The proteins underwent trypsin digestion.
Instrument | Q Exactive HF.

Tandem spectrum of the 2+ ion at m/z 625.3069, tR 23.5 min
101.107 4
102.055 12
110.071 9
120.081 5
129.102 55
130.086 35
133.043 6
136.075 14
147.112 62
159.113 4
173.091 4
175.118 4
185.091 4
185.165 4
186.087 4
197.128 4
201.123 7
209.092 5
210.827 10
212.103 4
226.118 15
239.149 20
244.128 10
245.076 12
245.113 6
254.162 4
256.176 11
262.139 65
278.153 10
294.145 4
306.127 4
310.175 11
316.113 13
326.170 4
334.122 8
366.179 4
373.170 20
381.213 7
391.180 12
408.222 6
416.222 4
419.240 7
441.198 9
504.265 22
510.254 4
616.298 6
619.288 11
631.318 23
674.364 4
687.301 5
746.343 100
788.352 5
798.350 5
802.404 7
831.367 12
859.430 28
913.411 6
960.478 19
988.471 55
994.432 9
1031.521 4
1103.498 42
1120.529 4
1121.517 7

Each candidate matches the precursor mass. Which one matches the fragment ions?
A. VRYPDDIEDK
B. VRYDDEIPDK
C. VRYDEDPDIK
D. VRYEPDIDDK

Option A: VRYPDDIEDK.

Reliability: 99%
Ions assigned:
746.343: b6
262.139: y2
147.112: y1
988.471: b8
129.102: y1-H2O
1103.498: b9
130.086: y1-NH3
859.430: b7
631.318: b5
504.265: y4
373.170: y3-H2O
239.149: b2-NH3
960.478: a8
136.075: Imm-Y
831.367: y7
391.180: y3
102.055: Imm-E
245.076: int(ED)
619.288: y5
256.176: b2
244.128: y2-H2O
994.432: y8
441.198: int(PDDI)
419.240: b3
616.298: prec-H2O^2
245.113: y2-NH3
101.107: Imm-K